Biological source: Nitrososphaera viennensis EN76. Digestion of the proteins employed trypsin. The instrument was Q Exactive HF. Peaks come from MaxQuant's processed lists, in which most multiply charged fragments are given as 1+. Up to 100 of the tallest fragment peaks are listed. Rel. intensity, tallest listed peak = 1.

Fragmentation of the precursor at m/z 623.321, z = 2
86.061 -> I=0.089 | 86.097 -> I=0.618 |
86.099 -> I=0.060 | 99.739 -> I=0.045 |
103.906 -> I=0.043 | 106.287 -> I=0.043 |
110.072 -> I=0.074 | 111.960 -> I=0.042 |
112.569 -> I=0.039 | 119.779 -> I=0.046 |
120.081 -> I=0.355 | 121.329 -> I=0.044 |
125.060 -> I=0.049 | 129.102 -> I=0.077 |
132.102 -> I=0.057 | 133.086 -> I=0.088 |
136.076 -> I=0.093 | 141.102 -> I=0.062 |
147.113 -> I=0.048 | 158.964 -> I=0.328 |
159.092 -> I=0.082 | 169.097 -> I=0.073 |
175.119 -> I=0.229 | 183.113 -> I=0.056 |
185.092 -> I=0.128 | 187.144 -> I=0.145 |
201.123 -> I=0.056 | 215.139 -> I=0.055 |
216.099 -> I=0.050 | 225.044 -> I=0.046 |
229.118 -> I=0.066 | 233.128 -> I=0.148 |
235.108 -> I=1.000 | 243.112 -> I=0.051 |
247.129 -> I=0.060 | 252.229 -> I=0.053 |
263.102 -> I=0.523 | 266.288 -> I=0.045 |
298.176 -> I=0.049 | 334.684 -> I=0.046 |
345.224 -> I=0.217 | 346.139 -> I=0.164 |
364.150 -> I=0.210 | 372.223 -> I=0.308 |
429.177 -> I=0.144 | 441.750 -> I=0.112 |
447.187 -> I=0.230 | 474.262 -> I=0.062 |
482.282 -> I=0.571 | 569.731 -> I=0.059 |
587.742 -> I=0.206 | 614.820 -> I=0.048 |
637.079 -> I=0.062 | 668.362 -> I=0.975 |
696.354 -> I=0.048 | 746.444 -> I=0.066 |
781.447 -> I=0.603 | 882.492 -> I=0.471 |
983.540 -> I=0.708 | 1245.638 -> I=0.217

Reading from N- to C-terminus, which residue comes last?
Arginine [R].

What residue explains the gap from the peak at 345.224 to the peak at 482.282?
The two peaks differ by 137.058; this matches histidine (H), residue mass 137.059.

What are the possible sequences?
DFTTLWHGLR, 0.99

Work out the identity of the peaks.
[(86.097, "immonium L/I"), (110.072, "immonium H"), (120.081, "immonium F"), (159.092, "immonium W"), (175.119, "y1"), (187.144, "TL-CO internal"), (215.139, "TL internal"), (235.108, "a2"), (263.102, "b2"), (334.684, "y5++"), (345.224, "y3"), (346.139, "b3-H2O"), (364.150, "b3"), (441.750, "y7++"), (447.187, "b4-H2O"), (482.282, "y4"), (668.362, "y5"), (781.447, "y6"), (882.492, "y7"), (983.540, "y8"), (1245.638, "prec")]